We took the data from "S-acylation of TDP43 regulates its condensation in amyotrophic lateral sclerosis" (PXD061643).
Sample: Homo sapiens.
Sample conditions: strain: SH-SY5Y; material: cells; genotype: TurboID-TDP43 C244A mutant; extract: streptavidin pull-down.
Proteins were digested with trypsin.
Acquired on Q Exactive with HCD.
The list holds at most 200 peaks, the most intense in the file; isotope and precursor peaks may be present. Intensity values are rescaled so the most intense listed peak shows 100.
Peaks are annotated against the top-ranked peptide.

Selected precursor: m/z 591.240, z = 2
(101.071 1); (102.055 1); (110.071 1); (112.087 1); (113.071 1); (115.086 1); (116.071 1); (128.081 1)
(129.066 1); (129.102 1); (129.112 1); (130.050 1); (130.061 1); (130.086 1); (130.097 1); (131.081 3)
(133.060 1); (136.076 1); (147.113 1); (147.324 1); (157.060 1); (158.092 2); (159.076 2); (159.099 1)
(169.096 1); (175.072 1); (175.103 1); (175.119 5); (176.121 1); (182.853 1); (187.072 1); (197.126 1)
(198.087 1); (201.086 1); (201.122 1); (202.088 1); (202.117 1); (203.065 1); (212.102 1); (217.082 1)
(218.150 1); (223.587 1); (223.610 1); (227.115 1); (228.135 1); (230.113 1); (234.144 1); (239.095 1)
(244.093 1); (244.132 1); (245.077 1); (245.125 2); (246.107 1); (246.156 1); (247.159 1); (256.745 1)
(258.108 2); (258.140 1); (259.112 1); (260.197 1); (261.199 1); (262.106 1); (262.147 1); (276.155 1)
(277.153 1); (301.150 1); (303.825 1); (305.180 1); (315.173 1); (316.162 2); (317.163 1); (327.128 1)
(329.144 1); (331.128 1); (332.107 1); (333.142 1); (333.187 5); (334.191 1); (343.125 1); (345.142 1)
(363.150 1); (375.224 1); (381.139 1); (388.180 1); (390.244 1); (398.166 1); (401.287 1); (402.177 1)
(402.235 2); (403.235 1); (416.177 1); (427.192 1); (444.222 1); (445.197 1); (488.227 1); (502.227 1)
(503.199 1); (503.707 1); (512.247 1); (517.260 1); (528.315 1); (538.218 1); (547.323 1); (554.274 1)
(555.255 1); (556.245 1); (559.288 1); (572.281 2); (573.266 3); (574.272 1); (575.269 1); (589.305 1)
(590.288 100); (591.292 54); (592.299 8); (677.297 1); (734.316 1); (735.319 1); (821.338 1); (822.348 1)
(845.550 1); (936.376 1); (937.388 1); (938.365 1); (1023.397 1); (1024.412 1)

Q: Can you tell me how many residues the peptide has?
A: The peptide is 12 residues long.

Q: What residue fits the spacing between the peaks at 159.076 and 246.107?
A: Measured gap 87.031 versus residue mass 87.032: a match to serine (S).

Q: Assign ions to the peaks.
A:
129.102 → y1-H2O
130.086 → y1-NH3
131.081 → a2
147.113 → y1
159.076 → b2
234.144 → y2
246.107 → b3
305.180 → y3
343.125 → b4-H2O
402.177 → y8-H2O++
402.235 → y4
403.235 → y4 isotope
503.199 → y10-H2O++
517.260 → y5
677.297 → y6
734.316 → y7
735.319 → y7 isotope
821.338 → y8
822.348 → y8 isotope
936.376 → y9
937.388 → y9 isotope
1023.397 → y10

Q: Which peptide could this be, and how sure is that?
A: SASDSGC[Carbamidomethyl]DPASK [firm]

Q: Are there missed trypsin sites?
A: It has none.

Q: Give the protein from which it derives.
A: Lysine-specific demethylase 3B (KDM3B, Q7LBC6), residues 289 to 300.